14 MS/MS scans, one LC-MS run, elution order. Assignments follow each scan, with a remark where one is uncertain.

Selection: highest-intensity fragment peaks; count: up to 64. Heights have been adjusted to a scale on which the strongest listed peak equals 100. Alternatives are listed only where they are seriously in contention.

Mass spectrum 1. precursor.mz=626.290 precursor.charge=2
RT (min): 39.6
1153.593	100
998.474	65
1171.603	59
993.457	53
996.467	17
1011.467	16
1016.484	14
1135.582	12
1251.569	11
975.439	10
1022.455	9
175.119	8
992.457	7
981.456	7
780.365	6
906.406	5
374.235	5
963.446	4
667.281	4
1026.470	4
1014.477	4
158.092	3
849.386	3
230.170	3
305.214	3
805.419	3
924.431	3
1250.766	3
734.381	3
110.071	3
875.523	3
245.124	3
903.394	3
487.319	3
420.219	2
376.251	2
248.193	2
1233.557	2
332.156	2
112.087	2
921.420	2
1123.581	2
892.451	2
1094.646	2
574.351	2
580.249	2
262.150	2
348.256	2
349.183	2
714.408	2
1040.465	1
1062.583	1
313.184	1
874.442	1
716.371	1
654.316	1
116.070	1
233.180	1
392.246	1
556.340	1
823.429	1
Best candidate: (+304.21)-S(+79.97)LSC(+57.02)ASSR (prob. 0.90)
Cleavages seen: 7 of 7
Order not fixed by the main ion series: none
Marked peaks:
  175.12 y1
  262.15 y2
  349.18 y3
  420.22 y4
  580.25 y5
  667.28 y6
  780.37 y7
  903.39 b5
  158.09 y1-NH3
  245.12 y2-NH3
  332.16 y3-NH3
  487.32 b2-H3PO4
  574.35 b3-H3PO4
  654.32 b3-H2O
  734.38 b4-H3PO4
  805.42 b5-H3PO4
  892.45 b6-H3PO4
  1251.57 prec
  112.09 imm. R-NH3
  305.21 whole tag

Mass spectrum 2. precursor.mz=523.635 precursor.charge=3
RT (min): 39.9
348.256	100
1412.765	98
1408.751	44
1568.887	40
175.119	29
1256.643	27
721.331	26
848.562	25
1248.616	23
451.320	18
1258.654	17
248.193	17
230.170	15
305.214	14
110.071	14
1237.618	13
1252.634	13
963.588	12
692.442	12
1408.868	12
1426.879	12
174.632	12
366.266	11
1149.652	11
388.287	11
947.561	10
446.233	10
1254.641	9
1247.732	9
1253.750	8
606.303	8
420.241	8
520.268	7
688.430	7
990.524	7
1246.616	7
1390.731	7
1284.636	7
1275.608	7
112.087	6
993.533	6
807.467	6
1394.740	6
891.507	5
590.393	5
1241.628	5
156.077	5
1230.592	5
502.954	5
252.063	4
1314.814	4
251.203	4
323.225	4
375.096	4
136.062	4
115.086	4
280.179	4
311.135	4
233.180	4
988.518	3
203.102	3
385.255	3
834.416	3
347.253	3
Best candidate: (+304.21)-DADDLQK(+304.21)R (prob. 0.99)
Cleavages seen: 5 of 7
Order not fixed by the main ion series: A2-D3, Q6-K7
Marked peaks:
  175.12 y1
  848.56 y4
  963.59 y5
  1149.65 y7
  420.24 b1
  606.30 b3
  721.33 b4
  834.42 b5
  590.39 y2-NH3
  1568.89 prec
  112.09 imm. R-NH3
  305.21 whole tag

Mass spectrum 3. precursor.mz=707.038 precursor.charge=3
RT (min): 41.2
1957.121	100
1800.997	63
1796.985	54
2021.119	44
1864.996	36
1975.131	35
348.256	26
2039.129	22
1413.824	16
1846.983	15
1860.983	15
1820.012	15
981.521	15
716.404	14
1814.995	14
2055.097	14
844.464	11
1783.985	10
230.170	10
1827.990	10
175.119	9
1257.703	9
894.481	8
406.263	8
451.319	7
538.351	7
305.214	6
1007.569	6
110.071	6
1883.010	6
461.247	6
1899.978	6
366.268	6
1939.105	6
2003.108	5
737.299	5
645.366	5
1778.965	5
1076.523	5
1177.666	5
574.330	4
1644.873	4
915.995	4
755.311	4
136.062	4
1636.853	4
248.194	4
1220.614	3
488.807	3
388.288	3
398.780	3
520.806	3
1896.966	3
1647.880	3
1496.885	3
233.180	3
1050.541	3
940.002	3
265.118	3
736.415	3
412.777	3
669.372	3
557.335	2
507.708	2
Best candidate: (+304.21)-K(+304.21)SM(+15.99)S(+79.97)HQAAIASQR (prob. 0.85)
Cleavages seen: 8 of 12
Order not fixed by the main ion series: K1-S2, M3-S4, A10-Q12
Marked peaks:
  175.12 y1
  461.25 y4
  574.33 y5
  645.37 y6
  716.40 y7
  844.46 y8
  981.52 y9
  412.78 b2^2
  1050.54 y10-H3PO4
  520.81 b4-H3PO4^2
  1177.67 b5-H3PO4
  110.07 imm. H
  305.21 whole tag

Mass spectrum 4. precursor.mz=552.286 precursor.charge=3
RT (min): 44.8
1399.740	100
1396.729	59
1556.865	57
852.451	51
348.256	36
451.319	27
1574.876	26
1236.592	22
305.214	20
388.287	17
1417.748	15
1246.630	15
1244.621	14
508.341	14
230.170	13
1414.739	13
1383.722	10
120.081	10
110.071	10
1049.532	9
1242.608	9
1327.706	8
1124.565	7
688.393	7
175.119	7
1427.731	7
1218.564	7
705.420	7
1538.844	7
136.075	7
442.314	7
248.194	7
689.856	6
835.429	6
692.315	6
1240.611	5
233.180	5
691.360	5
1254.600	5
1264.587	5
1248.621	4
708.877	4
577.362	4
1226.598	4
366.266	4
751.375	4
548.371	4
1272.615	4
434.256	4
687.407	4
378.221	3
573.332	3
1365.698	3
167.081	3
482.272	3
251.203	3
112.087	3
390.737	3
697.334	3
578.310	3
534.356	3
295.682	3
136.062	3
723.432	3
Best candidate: (+304.21)-ERFDQS(+79.97)GK(+304.21) (prob. 0.99)
Cleavages seen: 5 of 7
Order not fixed by the main ion series: F3-D4, Q5-S6
Marked peaks:
  451.32 y1
  508.34 y2
  434.26 b1
  295.68 b2^2
  852.45 b4
  577.36 y3-H3PO4
  705.42 y4-H3PO4
  573.33 b2-NH3
  835.43 b4-NH3
  1049.53 b6-H3PO4
  112.09 imm. R-NH3
  120.08 imm. F
  305.21 whole tag

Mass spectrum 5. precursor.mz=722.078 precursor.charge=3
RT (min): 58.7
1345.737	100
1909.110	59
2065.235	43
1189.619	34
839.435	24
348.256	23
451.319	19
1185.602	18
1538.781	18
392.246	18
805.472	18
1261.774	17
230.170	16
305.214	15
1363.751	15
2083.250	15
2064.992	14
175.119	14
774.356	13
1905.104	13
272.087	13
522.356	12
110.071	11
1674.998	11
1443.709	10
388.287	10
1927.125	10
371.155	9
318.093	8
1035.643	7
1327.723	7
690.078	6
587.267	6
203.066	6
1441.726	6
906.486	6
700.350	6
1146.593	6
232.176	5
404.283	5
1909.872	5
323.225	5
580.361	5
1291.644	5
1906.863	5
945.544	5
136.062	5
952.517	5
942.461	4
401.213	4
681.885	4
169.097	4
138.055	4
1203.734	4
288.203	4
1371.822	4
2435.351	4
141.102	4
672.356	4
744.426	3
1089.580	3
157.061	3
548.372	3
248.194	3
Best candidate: (+304.21)-SPATVK(+304.21)S(+79.97)PGEAK(+304.21) (prob. 0.70); or (+304.21)-SPAT(+79.97)VK(+304.21)SPGEAK(+304.21) (prob. 0.20)
Positional isomers that this scan does not fully resolve.
Marked peaks (best match):
  451.32 y1
  522.36 y2
  805.47 y5
  392.25 b1
  1675.00 y11-H3PO4
  1261.77 b7-H3PO4
  305.21 whole tag

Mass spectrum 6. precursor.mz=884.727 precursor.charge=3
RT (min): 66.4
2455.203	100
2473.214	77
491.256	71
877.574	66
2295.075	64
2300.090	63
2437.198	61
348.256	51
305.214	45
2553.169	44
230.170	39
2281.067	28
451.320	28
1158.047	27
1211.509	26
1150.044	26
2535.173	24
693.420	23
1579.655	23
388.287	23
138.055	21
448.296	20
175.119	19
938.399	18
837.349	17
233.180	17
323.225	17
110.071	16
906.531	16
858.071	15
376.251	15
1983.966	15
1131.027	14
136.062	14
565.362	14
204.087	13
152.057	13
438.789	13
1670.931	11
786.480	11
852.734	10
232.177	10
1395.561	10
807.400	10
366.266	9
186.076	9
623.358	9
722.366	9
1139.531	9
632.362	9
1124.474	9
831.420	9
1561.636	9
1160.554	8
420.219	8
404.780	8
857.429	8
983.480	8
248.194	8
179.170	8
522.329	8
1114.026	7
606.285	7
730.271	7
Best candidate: (+304.21)-AK(+304.21)S(+79.97)PSS(+79.97)DSWTC(+57.02)ADASTGR (prob. 0.35); or (+304.21)-AK(+304.21)SPS(+79.97)S(+79.97)DSWTC(+57.02)ADASTGR (prob. 0.20); or (+304.21)-AK(+304.21)S(+79.97)PSSDS(+79.97)WTC(+57.02)ADASTGR (prob. 0.15); or (+304.21)-AK(+304.21)S(+79.97)PS(+79.97)SDSWTC(+57.02)ADASTGR (prob. 0.15)
Positional isomers that this scan does not fully resolve.
Marked peaks (best match):
  175.12 y1
  420.22 y4
  491.26 y5
  606.29 y6
  837.35 y8
  938.40 y9
  1124.47 y10
  1211.51 y11
  376.25 b1
  404.78 b2^2
  1395.56 y13-H3PO4
  1579.66 y15-H3PO4
  877.57 b3-H3PO4
  348.26 a1
  305.21 whole tag

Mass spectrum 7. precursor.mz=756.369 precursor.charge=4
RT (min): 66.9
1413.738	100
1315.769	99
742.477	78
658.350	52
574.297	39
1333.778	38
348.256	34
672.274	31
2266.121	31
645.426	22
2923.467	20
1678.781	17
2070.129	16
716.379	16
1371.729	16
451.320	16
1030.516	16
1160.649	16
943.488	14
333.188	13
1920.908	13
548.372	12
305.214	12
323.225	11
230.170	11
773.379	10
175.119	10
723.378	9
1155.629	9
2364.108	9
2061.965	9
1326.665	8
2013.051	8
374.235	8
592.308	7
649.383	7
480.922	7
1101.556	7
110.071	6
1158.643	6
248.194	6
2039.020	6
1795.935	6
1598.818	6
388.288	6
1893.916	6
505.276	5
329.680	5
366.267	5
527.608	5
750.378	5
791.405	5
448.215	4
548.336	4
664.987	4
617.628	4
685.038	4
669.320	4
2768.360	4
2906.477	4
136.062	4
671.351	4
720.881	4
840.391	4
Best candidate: (+304.21)-TAAPS(+79.97)PDRRDSASPGAASGLDPLDSAR (prob. 0.35); or (+304.21)-TAAPSPDRRDSAS(+79.97)PGAASGLDPLDSAR (prob. 0.35); or (+304.21)-TAAPSPDRRDS(+79.97)ASPGAASGLDPLDSAR (prob. 0.25)
Positional isomers that this scan does not fully resolve.
Marked peaks (best match):
  175.12 y1
  333.19 y3
  448.22 y4
  658.35 y6
  329.68 y6^2
  773.38 y7
  943.49 y9
  1030.52 y10
  1101.56 y11
  1326.67 y14
  548.34 b3
  617.63 b15^3
  664.99 b17^3
  720.88 b11-H3PO4^2
  1598.82 b13-H3PO4
  1678.78 b13-H2O
  840.39 b13-NH3^2
  2061.97 b18-H2O
  2039.02 b19-H3PO4
  305.21 whole tag

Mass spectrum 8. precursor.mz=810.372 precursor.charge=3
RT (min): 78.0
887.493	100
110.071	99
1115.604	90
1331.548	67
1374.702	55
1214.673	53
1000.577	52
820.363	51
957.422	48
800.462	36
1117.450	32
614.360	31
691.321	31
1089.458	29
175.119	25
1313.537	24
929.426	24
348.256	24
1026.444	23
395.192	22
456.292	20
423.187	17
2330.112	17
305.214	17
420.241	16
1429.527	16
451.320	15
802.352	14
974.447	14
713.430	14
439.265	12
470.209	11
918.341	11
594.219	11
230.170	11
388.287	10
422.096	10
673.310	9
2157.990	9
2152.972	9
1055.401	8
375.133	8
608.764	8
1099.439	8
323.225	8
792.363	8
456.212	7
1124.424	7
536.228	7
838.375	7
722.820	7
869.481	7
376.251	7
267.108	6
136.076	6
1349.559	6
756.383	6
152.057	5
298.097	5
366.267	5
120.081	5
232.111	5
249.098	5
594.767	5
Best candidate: (+304.21)-DSS(+79.97)DEHC(+57.02)VDISSVGTPLAR (prob. 0.50); or (+304.21)-DS(+79.97)SDEHC(+57.02)VDISSVGTPLAR (prob. 0.50)
Positional isomers that this scan does not fully resolve.
Marked peaks (best match):
  175.12 y1
  456.29 y4
  614.36 y6
  713.43 y7
  800.46 y8
  887.49 y9
  1000.58 y10
  1115.60 y11
  1214.67 y12
  1374.70 y13
  756.38 y14^2
  420.24 b1
  918.34 b5
  1055.40 b6
  1429.53 b9
  439.27 y4-NH3
  869.48 y9-H2O
  691.32 b4-H3PO4
  820.36 b5-H3PO4
  957.42 b6-H3PO4
  1117.45 b7-H3PO4
  608.76 b8-H3PO4^2
  1331.55 b9-H3PO4
  722.82 b10-H3PO4^2
  249.10 internal EH-H2O
  267.11 internal EH
  298.10 internal HC(+57.02)
  375.13 internal C(+57.02)VD
  110.07 imm. H
  305.21 whole tag

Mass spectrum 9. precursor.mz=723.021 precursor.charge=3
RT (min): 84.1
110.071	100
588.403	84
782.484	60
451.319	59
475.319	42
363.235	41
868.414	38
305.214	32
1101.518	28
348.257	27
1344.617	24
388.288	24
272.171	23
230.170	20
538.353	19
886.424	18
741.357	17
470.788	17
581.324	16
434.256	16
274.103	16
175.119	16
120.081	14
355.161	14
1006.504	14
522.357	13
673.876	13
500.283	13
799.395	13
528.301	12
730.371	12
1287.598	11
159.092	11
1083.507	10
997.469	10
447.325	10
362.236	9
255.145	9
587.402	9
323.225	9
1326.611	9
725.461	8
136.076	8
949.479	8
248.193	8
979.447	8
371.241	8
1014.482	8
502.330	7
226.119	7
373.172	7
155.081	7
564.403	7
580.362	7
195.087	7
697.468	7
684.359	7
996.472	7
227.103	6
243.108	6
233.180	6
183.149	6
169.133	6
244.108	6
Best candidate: (+304.21)-GLLHGWSQSS(+79.97)TEEVPR (prob. 0.90); or (+304.21)-GLLHGWSQS(+79.97)STEEVPR (prob. 0.05)
Positional isomers that this scan does not fully resolve.
Cleavages seen: 11 of 15
Order not fixed by the main ion series: W6-S7, Q8-S10, T11-E12
Marked peaks (best match):
  175.12 y1
  272.17 y2
  371.24 y3
  500.28 y4
  730.37 y6
  362.24 b1
  475.32 b2
  588.40 b3
  725.46 b4
  363.24 b4^2
  782.48 b5
  528.30 b7^2
  255.15 y2-NH3
  799.40 y7-H3PO4
  886.42 y8-H3PO4
  1014.48 y9-H3PO4
  1101.52 y10-H3PO4
  1287.60 y11-H3PO4
  1344.62 y12-H3PO4
  447.33 a2
  697.47 a4
  195.09 internal HG
  244.11 internal GW
  110.07 imm. H
  159.09 imm. W
  305.21 whole tag

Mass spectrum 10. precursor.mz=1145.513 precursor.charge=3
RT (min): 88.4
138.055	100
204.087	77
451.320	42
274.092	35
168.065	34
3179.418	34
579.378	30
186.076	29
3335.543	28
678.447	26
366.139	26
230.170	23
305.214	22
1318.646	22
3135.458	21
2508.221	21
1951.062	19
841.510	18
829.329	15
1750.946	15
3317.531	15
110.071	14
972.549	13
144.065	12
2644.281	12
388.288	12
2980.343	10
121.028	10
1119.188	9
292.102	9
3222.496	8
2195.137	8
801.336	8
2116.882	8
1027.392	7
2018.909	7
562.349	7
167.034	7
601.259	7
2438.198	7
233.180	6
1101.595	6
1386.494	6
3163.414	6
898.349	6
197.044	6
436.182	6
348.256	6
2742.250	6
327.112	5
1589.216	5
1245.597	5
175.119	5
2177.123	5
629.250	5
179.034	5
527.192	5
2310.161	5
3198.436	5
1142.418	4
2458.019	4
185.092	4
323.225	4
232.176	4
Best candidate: (+42.01)-ASPSC(+57.02)FHS(+79.97)EDEDSLK(+304.21)GC(+57.02)EMYVQK(+304.21) (prob. 0.80); or (+42.01)-AS(+79.97)PSC(+57.02)FHSEDEDSLK(+304.21)GC(+57.02)EMYVQK(+304.21) (prob. 0.15)
Positional isomers that this scan does not fully resolve.
Marked peaks (best match):
  451.32 y1
  579.38 y2
  678.45 y3
  841.51 y4
  972.55 y5
  1101.60 y6
  1318.65 y8
  1750.95 y9
  1951.06 y11
  2195.14 y13
  2310.16 y14
  829.33 b7
  2116.88 b15
  562.35 y2-NH3
  2177.12 y13-H2O
  2508.22 y16-H3PO4
  527.19 b5-H2O
  898.35 b8-H3PO4
  1027.39 b9-H3PO4
  1142.42 b10-H3PO4
  1386.49 b12-H3PO4
  2018.91 b15-H3PO4
  801.34 a7
  629.25 internal PSC(+57.02)FH
  110.07 imm. H
  305.21 whole tag

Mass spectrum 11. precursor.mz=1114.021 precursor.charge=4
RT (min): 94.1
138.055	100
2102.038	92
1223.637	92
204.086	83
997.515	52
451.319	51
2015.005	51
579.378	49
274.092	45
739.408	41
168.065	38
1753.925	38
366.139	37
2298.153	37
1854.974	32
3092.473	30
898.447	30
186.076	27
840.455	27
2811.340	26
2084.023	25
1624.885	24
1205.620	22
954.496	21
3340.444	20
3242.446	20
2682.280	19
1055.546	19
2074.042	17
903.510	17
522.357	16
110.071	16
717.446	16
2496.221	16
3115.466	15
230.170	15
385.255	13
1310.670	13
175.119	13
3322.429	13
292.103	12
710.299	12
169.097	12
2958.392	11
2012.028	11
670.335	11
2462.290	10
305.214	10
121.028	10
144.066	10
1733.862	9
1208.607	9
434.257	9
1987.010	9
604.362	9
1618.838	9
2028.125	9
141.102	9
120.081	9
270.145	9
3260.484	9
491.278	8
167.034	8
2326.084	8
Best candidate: (+304.21)-EGILADC(+57.02)EK(+304.21)ETC(+57.02)SPVS(+79.97)EGEEFSSPATNTC(+57.02)GAK(+304.21) (prob. 0.65); or (+304.21)-EGILADC(+57.02)EK(+304.21)ETC(+57.02)S(+79.97)PVSEGEEFSSPATNTC(+57.02)GAK(+304.21) (prob. 0.15); or (+304.21)-EGILADC(+57.02)EK(+304.21)ETC(+57.02)SPVSEGEEFS(+79.97)SPATNTC(+57.02)GAK(+304.21) (prob. 0.10); or (+304.21)-EGILADC(+57.02)EK(+304.21)ETC(+57.02)SPVSEGEEFSS(+79.97)PATNTC(+57.02)GAK(+304.21) (prob. 0.05)
Positional isomers that this scan does not fully resolve.
Marked peaks (best match):
  451.32 y1
  522.36 y2
  579.38 y3
  739.41 y4
  840.46 y5
  954.50 y6
  1055.55 y7
  1223.64 y9
  1310.67 y10
  434.26 b1
  491.28 b2
  604.36 b3
  717.45 b4
  903.51 b6
  1624.89 b9
  1753.93 b10
  1854.97 b11
  2015.01 b12
  2102.04 b13
  2298.15 b15
  1205.62 y9-H2O
  2084.02 b13-H2O
  2496.22 b17-H3PO4
  2682.28 b19-H3PO4
  2811.34 b20-H3PO4
  2958.39 b21-H3PO4
  1987.01 a12
  2074.04 a13
  141.10 internal PA-CO
  169.10 internal PA
  270.15 internal PAT
  120.08 imm. F
  305.21 whole tag

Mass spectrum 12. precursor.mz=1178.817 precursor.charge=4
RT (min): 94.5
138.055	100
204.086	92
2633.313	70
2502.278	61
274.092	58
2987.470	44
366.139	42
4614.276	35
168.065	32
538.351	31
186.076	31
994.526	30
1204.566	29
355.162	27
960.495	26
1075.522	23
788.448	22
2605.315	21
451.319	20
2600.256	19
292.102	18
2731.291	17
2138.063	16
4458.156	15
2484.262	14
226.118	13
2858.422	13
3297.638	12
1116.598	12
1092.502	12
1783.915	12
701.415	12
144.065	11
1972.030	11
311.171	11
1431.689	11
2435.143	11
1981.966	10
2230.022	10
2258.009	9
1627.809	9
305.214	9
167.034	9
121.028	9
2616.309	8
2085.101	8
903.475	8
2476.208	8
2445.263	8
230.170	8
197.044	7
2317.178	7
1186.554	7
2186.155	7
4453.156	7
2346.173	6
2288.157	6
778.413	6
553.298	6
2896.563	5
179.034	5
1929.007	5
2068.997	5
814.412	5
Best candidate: (+304.21)-RYVS(+79.97)SDGTEK(+304.21)EEITMQGMPQEPVNIEDGDSYSK(+304.21) (prob. 0.60); or (+304.21)-RYVSS(+79.97)DGTEK(+304.21)EEITMQGMPQEPVNIEDGDSYSK(+304.21) (prob. 0.35)
Positional isomers that this scan does not fully resolve.
Marked peaks (best match):
  451.32 y1
  538.35 y2
  701.42 y3
  788.45 y4
  903.48 y5
  960.50 y6
  1075.52 y7
  1204.57 y8
  1431.69 y10
  1627.81 y12
  814.41 y12^2
  1981.97 y15
  1092.50 b6
  2600.26 b17
  2731.29 b18
  1186.55 y8-H2O
  994.53 b6-H3PO4
  1972.03 b12-H3PO4
  2085.10 b13-H3PO4
  2186.16 b14-H3PO4
  2317.18 b15-H3PO4
  2445.26 b16-H3PO4
  2502.28 b17-H3PO4
  2633.31 b18-H3PO4
  2858.42 b20-H3PO4
  2987.47 b21-H3PO4
  3297.64 b24-H3PO4
  226.12 internal PQ
  311.17 internal PVN
  355.16 internal PQE
  553.30 internal PVNIE
  305.21 whole tag

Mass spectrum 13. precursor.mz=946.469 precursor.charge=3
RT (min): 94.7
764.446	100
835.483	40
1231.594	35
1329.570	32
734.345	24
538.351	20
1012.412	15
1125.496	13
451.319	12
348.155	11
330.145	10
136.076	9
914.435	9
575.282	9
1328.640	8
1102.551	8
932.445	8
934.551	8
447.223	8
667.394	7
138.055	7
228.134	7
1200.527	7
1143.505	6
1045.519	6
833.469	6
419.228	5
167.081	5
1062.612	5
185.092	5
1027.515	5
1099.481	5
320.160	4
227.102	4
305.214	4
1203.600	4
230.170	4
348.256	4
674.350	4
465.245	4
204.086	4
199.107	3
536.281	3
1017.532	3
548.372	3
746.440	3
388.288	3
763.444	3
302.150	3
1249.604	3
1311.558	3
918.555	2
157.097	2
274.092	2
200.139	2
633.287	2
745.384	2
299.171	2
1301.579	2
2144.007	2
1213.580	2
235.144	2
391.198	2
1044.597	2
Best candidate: (+304.21)-C(+57.02)AES(+79.97)PTLGEPSYVQVAPESK(+304.21) (prob. 0.99)
Cleavages seen: 12 of 19
Order not fixed by the main ion series: E3-L7, P10-V13
Marked peaks:
  451.32 y1
  538.35 y2
  667.39 y3
  764.45 y4
  835.48 y5
  934.55 y6
  1062.61 y7
  465.25 b1
  536.28 b2
  1143.51 b7
  1200.53 b8
  1329.57 b9
  746.44 y4-H2O
  1044.60 y7-H2O
  734.35 b4-H3PO4
  932.45 b6-H3PO4
  1012.41 b6-H2O
  1125.50 b7-H2O
  1102.55 b8-H3PO4
  1231.59 b9-H3PO4
  1311.56 b9-H2O
  1328.64 b10-H3PO4
  1301.58 a9
  157.10 internal PS-CO
  167.08 internal PS-H2O
  185.09 internal PS
  199.11 internal PT
  200.14 internal VQ-CO
  227.10 internal EP
  228.13 internal VQ
  299.17 internal QVA
  330.15 internal PSY-H2O
  348.16 internal PSY
  391.20 internal YVQ
  447.22 internal PSYV
  575.28 internal PSYVQ
  674.35 internal PSYVQV
  136.08 imm. Y
  305.21 whole tag

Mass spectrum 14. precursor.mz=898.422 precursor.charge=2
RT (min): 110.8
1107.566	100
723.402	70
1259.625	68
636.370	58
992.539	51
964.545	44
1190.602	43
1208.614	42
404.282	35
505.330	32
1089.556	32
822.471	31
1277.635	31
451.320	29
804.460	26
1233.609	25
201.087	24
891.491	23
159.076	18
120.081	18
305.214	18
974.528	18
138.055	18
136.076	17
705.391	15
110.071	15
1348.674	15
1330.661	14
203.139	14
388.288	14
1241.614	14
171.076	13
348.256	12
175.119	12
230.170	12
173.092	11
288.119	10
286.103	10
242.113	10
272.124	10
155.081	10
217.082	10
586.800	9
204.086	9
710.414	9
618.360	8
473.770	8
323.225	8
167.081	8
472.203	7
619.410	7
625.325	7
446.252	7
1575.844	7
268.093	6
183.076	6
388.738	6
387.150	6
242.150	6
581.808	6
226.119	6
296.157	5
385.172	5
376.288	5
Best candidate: (+304.21)-VTMSVS(+79.97)TDTSAEAL (prob. 0.90); or (+304.21)-VTMSVST(+79.97)DTSAEAL (prob. 0.05)
Positional isomers that this scan does not fully resolve.
Cleavages seen: 6 of 13
Order not fixed by the main ion series: S6-E12, A13-L14
Marked peaks (best match):
  203.14 y2
  404.28 b1
  505.33 b2
  636.37 b3
  723.40 b4
  822.47 b5
  618.36 b3-H2O
  705.39 b4-H2O
  804.46 b5-H2O
  891.49 b6-H3PO4
  992.54 b7-H3PO4
  1107.57 b8-H3PO4
  1208.61 b9-H3PO4
  376.29 a1
  159.08 internal SA
  173.09 internal AE-CO
  183.08 internal AE-H2O
  201.09 internal AE
  217.08 internal TD
  272.12 internal AEA
  288.12 internal SAE
  305.21 whole tag

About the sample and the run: The material is from Rattus norvegicus. Recorded for this sample: material: hippocampus; time: aged (70 weeks old at start); extract: phosphopeptide enrichment; tmt mix: ethanol gavage and water gavage rats; fraction: 5. The enzyme used for digestion was trypsin. Acquisition was done on Q Exactive HF.